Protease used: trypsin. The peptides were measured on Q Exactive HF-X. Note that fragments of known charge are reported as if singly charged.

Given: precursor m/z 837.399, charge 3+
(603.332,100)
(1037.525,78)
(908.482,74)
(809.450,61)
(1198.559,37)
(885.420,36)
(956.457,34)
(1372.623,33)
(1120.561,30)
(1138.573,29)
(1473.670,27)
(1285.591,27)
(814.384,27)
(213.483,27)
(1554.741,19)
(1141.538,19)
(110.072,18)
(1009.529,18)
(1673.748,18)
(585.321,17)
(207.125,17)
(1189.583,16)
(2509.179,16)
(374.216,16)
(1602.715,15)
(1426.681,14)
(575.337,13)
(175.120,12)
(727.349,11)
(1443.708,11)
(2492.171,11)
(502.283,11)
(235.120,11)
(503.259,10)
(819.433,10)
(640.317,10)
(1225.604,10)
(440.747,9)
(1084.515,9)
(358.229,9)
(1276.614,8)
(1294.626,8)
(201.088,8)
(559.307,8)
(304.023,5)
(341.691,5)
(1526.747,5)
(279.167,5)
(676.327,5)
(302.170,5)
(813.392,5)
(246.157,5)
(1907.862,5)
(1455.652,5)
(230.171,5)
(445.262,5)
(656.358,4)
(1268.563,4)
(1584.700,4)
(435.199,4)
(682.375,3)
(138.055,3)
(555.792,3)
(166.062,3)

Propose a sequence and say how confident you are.
[+229.1629]-QSGTPHAETSSGGQAASSHEQAR [0.99]

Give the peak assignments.
175.12 [y1 +R] | 246.16 [y2 +A] | 374.22 [y3 +Q] | 503.26 [y4 +E] | 640.32 [y5 +H] | 727.35 [y6 +S] | 814.38 [y7 +S] | 885.42 [y8 +A] | 956.46 [y9 +A] | 1084.52 [y10 +Q] | 1141.54 [y11 +G] | 1198.56 [y12 +G] | 1285.59 [y13 +S] | 1372.62 [y14 +S] | 1473.67 [y15 +T] | 1602.72 [y16 +E] | 1673.75 [y17 +A] | 1907.86 [y19 +PH] | 358.23 [b1 +[+229.1629]-Q] | 445.26 [b2 +S] | 502.28 [b3 +G] | 603.33 [b4 +T] | 908.48 [b7 +PHA] | 1037.53 [b8 +E] | 1138.57 [b9 +T] | 1225.60 [b10 +S] | 1426.68 [b13 +SGG] | 1554.74 [b14 +Q] | 813.39 [b15++ +A] | 1268.56 [y13-NH3] | 1455.65 [y15-H2O] | 1584.70 [y16-H2O] | 585.32 [b4-H2O] | 682.38 [b5-H2O] | 819.43 [b6-H2O] | 1120.56 [b9-H2O] | 1294.63 [b11-H2O] | 676.33 [b12-H2O++] | 575.34 [a4] | 1009.53 [a8] | 1526.75 [a14] | 201.09 [internal AE] | 207.13 [internal PH-CO] | 235.12 [internal PH] | 435.20 [internal PHAE] | 110.07 [imm. H] | 230.17 [tag ion]

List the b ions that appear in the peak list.
b1, b2, b3, b4, b7, b8, b9, b10, b13, b14 and b15.